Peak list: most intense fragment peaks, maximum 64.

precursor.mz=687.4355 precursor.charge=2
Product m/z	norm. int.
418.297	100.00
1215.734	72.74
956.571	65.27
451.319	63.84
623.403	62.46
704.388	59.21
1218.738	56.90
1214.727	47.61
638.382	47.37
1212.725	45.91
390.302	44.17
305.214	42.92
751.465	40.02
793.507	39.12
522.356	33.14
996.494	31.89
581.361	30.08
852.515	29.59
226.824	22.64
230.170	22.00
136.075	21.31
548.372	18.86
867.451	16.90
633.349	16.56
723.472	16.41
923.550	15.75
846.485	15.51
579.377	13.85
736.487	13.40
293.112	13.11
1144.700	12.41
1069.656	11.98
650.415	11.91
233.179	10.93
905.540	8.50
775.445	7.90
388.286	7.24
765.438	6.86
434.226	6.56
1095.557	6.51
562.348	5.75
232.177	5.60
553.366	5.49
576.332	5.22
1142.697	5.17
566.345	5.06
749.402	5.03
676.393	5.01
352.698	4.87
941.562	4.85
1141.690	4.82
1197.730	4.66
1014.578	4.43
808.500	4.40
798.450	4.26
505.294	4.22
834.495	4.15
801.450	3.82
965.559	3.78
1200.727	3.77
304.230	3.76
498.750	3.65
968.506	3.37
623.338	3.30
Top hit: [TMTpro]-IYGITAK[TMTpro]
Confidence in the match: almost certain, 99%
PTMs: a TMTpro tag on the N-terminus and a TMTpro tag on K7
Chemical formula: C52[13C]14H110N10[15N]4O16
Monoisotopic mass: 1372.8575 Da
Share of listed intensity explained: 52%
Residues whose order the peaks leave open: none
Assigned peaks:
451.32,y1
522.36,y2
623.40,y3
736.49,y4
793.51,y5
956.57,y6
418.30,b1
581.36,b2
638.38,b3
751.47,b4
852.52,b5
923.55,b6
834.50,b5-H2O
905.54,b6-H2O
390.30,a1
553.37,a2
723.47,a4
136.08,immonium Y
305.21,cleaved tag
Likely interfering peptide: [TMTpro]-EAAGAYEVLSDAQK[TMTpro], charge 3, m/z 687.38; its peaks: b2 505.29, b3 576.33, y2 579.38, b4 633.35, y3 650.42, b5 704.39, y4 765.44, b6 867.45, y6 965.56, b7 996.49, b8 1095.56

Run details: Digested with trypsin. The instrument used was Orbitrap Fusion Lumos.